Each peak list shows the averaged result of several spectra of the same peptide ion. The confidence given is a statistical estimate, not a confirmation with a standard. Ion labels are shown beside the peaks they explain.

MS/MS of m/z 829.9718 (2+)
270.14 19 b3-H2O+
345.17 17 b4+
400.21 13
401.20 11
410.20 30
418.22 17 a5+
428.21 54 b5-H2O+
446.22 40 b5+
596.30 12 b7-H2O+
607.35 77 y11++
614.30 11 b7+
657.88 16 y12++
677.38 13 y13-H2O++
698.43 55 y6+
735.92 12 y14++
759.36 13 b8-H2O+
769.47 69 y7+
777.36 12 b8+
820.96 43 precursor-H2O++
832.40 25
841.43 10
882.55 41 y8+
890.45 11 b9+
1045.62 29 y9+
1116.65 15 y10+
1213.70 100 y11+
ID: STVGTPAYIAPEVLLK - 99%
Mods: none | Calculated mass: 1657.9291 Da | Intensity explained: 88%

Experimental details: The sample was taken from Zea mays. Fragment ions were generated by CID.